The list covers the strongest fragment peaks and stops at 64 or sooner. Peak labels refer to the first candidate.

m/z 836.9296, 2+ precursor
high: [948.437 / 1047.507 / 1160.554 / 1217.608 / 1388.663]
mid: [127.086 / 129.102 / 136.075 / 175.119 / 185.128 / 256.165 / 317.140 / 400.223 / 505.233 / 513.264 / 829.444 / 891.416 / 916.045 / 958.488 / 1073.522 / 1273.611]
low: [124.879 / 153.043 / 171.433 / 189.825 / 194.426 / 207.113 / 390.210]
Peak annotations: 175.12: y1, 390.21: y4, 505.23: y5, 891.42: y9, 948.44: y10, 1047.51: y11, 1217.61: y13, 185.13: b2, 256.17: b3, 513.26: b6
Sequence: LAAEAGLVGGSIEDASGR
Probability: 0.99
Lower-ranked matches: none
Formula: C69H117N21O27
Calculated mass: 1671.8428 Da
Cleavages seen: 10 of 17
Neutral mass: 1671.845 Da
Residues whose order the peaks leave open: L1-A2, E4-A5, G10-E13, A15-G17

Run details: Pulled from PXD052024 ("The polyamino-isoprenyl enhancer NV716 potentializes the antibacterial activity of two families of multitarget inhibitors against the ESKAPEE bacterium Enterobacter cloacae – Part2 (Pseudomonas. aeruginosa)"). This sample is of Pseudomonas aeruginosa BWHPSA046 origin. Recorded for this sample: strain: PAO1; material: total cell lysate; extract: streptavidin enrichment of desthiobiotin-clicked proteins. The digest was prepared with trypsin. The spectra were recorded on Q Exactive Plus. Fragment m/z values are singly charged equivalents where a charge could be assigned, and as recorded otherwise.